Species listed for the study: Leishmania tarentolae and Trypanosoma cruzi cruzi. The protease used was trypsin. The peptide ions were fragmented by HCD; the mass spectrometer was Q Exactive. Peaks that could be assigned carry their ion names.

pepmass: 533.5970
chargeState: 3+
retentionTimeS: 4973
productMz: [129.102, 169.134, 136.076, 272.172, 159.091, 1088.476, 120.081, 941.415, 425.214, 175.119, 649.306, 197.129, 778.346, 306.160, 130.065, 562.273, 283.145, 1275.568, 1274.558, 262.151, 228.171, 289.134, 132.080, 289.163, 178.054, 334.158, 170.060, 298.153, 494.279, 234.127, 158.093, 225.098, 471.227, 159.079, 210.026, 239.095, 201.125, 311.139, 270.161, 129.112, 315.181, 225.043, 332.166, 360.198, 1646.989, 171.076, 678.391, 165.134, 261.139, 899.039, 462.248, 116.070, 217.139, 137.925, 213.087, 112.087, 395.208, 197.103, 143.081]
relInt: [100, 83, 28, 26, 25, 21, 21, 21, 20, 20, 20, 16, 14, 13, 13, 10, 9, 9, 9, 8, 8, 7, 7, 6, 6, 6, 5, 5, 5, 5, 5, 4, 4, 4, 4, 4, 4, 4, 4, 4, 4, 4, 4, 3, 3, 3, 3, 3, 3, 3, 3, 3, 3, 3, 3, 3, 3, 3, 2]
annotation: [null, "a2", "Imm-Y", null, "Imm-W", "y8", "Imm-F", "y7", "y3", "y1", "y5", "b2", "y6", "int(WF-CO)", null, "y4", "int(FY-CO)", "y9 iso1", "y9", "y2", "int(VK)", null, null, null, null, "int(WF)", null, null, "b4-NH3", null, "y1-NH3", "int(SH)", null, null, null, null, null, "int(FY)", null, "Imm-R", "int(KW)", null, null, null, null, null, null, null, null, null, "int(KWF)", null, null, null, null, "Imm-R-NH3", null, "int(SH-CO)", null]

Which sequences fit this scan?
PVKWFYESHYSR
Probability correct: 0.99

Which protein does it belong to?
Chromosome passenger complex (CPC) protein INCENP N terminal (LtaPh_3539500, A0A640KUY9, Leishmania tarentolae), residues 544 to 555.

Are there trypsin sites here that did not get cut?
Missed after K3; count 1.